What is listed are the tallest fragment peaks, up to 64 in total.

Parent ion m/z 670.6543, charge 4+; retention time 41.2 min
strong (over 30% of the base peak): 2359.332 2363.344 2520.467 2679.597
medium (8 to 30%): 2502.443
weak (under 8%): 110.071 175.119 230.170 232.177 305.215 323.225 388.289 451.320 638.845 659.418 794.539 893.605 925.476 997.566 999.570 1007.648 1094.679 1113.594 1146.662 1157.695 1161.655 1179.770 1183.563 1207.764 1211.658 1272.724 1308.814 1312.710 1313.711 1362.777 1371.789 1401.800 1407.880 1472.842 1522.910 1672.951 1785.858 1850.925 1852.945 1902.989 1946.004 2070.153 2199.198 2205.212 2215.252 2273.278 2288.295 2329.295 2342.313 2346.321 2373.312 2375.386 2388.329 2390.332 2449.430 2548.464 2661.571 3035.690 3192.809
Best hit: (tmtpro)-GK(tmtpro)VNSITVDNC(cam)K(tmtpro)K(tmtpro)
Estimated confidence: 90%
Alternative assignments: n/a
Modified residues: a TMTpro tag on the N-terminus, a TMTpro tag on K2, carbamidomethylation on C11, a TMTpro tag on K12 and a TMTpro tag on K13; Error: -0.5 ppm; Cleavages seen: 9 of 12; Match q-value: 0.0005; Protein match: Adenylyl cyclase-associated protein 2 (Cap2, P52481); Observed mass: 2678.588 Da
Ion assignments:
- intact tag, 305.22
- y1, 451.32
- b2, 794.54
- b3, 893.61
- b4, 1007.65
- b5, 1094.68
- y4, 1157.70
- a6, 1179.77
- b6, 1207.76
- y5, 1272.72
- b7, 1308.81
- y6, 1371.79
- b8, 1407.88
- y7, 1472.84
- b9, 1522.91
- y9, 1672.95
- p, 2679.60

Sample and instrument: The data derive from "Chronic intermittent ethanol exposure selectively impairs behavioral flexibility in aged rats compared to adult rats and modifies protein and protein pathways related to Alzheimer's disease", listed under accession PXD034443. The sample material stems from Rattus norvegicus. The sample: material: hippocampus; time: aged (70 weeks old at start); tmt mix: ethanol gavage and water gavage rats; fraction: 5. Enzymatic digestion was performed using trypsin. The mass spectrometer used for acquisition was Q Exactive HF.